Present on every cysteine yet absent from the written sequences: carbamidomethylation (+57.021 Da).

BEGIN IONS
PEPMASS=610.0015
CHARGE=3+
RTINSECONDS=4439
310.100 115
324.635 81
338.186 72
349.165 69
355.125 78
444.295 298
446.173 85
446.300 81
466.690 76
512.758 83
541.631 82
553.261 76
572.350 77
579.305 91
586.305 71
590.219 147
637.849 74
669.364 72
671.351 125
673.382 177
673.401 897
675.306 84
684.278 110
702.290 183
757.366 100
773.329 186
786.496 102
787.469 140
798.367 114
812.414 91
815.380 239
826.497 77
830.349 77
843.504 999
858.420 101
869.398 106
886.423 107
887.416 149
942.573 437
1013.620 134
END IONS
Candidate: LSEEDQLAVGITQGLVR
Reliability: high
Modified residues: none; Precursor error: +4.9 ppm; Intensity explained: 60%; Organism: Flavobacterium johnsoniae; Residues whose order the peaks leave open: L1-Q6, G14-R17
Peak annotations: 444.30 (y4), 572.35 (y5), 673.40 (y6), 684.28 (b6-H2O), 702.29 (b6), 786.50 (y7), 798.37 (b7-NH3), 815.38 (b7), 843.50 (y8), 858.42 (a8), 869.40 (b8-NH3), 886.42 (b8), 942.57 (y9), 1013.62 (y10)

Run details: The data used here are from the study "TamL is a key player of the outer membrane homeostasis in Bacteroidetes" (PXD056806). The sample comes from Flavobacterium johnsoniae. enzyme=trypsin. Data were collected on timsTOF Pro.